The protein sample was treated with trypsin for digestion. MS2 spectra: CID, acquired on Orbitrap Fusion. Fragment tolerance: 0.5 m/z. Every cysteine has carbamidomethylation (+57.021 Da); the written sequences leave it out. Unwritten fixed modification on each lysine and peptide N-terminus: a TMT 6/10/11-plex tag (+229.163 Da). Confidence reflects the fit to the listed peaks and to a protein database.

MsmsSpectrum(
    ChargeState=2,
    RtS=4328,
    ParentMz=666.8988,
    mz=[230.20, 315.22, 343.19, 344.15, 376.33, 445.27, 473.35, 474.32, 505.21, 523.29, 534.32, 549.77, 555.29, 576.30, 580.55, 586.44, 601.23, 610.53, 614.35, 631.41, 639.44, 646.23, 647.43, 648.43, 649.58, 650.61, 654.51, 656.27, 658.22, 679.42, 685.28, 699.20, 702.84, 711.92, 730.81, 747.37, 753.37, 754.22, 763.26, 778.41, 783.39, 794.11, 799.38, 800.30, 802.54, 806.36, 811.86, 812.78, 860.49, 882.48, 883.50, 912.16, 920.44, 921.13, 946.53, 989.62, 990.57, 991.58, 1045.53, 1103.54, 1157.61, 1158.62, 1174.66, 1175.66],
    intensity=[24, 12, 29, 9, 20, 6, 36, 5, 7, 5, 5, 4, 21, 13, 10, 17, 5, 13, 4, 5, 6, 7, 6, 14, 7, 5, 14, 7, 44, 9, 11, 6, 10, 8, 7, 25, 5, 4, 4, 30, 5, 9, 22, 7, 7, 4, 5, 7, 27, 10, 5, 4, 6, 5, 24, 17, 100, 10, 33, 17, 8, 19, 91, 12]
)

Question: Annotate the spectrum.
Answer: 658.22 = precursor-H2O^2 | 473.35 = b2 | 1045.53 = b7 | 860.49 = y7 | 747.37 = y6 | 946.53 = b6 | 799.38 = b5 | 1158.62 = b8 | 989.62 = y8 | 586.44 = b3 | 648.43 = y5 | 685.28 = b4 | 344.15 = b1 | 649.58 = y5 iso1 | 800.30 = b5 iso1 | 445.27 = a2 | 631.41 = y5-NH3 | 474.32 = b2 iso1 | 534.32 = y4

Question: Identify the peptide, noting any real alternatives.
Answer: NEIVNFVLR, 99%

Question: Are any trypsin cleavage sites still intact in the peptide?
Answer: Count: 0.

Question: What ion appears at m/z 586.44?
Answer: The ion observed at m/z 586.44 is b3. It represents the first 3 residues (NEI), charge 1+.

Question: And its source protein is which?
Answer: Serine/threonine kinase YeaG (yeaG, P0ACY5), residues 554 to 562.

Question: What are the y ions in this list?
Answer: y4, y5, y6, y7 and y8.